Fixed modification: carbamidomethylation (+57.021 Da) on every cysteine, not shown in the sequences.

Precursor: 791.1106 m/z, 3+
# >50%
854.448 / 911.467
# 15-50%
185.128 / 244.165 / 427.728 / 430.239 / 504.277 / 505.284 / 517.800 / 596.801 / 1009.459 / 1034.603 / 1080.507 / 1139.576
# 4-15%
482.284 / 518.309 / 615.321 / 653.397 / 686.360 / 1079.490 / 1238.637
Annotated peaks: 427.728 -> y9^2+, 430.239 -> y4, 482.284 -> b10^2+, 517.800 -> b11^2+, 615.321 -> y6, 653.397 -> b6, 686.360 -> y7, 854.448 -> y9, 911.467 -> y10, 1034.603 -> b11, 1139.576 -> y12, 1238.637 -> y13
Putative peptide: TLNKPVPGGVAVVDLGPAANAPSAR
Posterior probability: 90%
Modifications: none; Calculated mass: 2370.3019 Da; Matched intensity: 61%; Cleavages seen: 10 of 24; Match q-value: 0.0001; Taxon: Pseudomonas putida; Precursor neutral mass: 2370.310 Da; Order not shown by the fragments: T1-V6, P7-V10, D14-L15, P17-A18, N20-A21, P22-R25

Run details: Sample species: Pseudomonas putida KT2440. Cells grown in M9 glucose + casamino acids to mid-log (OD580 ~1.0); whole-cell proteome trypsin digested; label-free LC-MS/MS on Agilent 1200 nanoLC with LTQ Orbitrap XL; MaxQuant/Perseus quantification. Sample details: strain: PaW85 (KT2440 isogenic); material: whole cells; genotype: truA deletion; medium: M9 glucose + casamino acids; time: mid-log phase. The peptides come from proteins digested with trypsin. MS/MS acquired on LTQ Orbitrap XL.